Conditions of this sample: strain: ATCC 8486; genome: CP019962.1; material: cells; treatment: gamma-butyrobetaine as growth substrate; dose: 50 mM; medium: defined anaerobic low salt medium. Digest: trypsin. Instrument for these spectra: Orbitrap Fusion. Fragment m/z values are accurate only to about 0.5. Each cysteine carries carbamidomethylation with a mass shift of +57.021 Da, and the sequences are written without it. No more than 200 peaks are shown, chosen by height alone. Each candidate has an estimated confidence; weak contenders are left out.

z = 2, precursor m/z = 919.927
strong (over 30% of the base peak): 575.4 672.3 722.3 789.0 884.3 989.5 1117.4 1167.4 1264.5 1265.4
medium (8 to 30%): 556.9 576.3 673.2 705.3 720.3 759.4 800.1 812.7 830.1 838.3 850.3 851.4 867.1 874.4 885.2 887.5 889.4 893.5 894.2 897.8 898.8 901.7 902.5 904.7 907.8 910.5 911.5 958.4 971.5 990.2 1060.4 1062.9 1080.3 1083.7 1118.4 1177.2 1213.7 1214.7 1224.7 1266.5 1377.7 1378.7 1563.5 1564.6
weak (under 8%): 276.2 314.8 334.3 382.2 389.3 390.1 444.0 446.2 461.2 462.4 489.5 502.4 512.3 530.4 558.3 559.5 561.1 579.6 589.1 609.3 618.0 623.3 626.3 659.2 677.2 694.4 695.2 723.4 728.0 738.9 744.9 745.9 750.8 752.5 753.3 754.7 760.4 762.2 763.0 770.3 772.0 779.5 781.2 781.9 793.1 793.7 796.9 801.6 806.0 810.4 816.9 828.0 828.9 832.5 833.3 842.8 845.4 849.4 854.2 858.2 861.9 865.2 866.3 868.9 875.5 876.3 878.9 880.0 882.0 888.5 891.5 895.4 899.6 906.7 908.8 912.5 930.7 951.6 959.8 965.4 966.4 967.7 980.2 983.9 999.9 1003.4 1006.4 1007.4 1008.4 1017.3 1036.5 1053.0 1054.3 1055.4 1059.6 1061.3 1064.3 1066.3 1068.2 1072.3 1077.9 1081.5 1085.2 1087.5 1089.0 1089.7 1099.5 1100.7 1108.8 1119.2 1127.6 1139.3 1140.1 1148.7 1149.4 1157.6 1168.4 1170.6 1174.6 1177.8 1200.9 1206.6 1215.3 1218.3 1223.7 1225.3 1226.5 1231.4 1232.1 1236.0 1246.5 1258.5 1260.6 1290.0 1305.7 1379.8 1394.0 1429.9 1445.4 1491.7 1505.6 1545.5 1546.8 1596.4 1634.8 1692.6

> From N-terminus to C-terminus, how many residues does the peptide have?
The peptide has 17 residues.

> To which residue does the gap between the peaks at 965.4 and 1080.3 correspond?
The interval measures 114.9 and matches aspartate (D), residue mass 115.0.

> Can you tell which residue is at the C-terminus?
Lysine, K.

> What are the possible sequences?
DFAQIFGADDSPEGLEK
Match probability: 0.99

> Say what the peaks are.
y12 or b12 1264.5
y11 1117.4
y9 989.5
y5 or b5 575.4
b6 722.3
y6 672.3
y15^2+ 789.0
b11 1167.4
y11 M+1 1118.4
b8 850.3
y10 1060.4
y13 1377.7
y6 M+1 673.2
y7 759.4
y13 M+1 1378.7
y8 874.4
b10 1080.3
b8 M+1 851.4
b15 M+1 1564.6
b15 1563.5
b6-NH3 705.3
b16 1692.6
b11 M+1 1168.4
y10 M+1 1061.3
y8 M+1 875.5
b10 M+1 1081.5
y2 276.2
b8-NH3 833.3
y7 M+1 760.4
b9 965.4
b6 M+1 723.4
y14 1505.6
y11-H2O 1099.5
y4 446.2